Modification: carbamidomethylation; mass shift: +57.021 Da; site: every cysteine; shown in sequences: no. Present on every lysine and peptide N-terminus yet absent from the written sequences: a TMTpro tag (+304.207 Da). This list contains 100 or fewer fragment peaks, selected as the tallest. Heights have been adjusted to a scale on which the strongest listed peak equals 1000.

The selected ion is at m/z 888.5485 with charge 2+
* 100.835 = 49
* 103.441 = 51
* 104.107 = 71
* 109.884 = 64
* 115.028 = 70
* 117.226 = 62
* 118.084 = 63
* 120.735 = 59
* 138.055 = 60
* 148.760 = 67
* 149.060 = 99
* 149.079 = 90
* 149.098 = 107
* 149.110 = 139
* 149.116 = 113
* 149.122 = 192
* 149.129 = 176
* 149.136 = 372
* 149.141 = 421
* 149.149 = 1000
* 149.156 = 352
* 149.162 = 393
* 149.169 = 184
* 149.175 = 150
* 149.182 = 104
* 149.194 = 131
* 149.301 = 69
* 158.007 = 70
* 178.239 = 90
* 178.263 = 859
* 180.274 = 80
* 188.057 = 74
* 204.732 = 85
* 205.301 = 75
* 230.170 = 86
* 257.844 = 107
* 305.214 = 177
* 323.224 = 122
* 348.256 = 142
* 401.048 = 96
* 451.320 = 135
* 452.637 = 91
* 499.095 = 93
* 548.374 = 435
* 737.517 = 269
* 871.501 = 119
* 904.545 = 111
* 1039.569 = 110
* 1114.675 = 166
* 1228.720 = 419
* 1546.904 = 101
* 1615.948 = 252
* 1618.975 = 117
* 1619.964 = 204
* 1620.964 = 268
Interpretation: KFTENPK (highly likely)
Molecular formula: C63[13C]21H137N13[15N]6O21
Theoretical neutral mass: 1775.0763 Da
Explained intensity: 18%
Bonds covered: 4 of 6
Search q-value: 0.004
Protein match: Hydroxyacyl-coenzyme A dehydrogenase, mitochondrial (Hadh, Q61425)
Location: 81-87
Protein's organism: Mus musculus
Observed mass: 1775.082 Da
Stretches of unproven order: F2-E4
Ion assignments: 305.214 = whole tag | 451.320 = y1+ | 548.374 = y2+ | 737.517 = b1+ | 1039.569 = y6+ | 1114.675 = b4+ | 1228.720 = b5+

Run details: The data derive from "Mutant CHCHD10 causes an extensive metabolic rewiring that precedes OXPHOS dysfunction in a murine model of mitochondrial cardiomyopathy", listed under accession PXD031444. Biological source: Mus musculus. The peptides result from digestion with trypsin. Spectra were acquired by HCD fragmentation; the instrument was Orbitrap Fusion Lumos.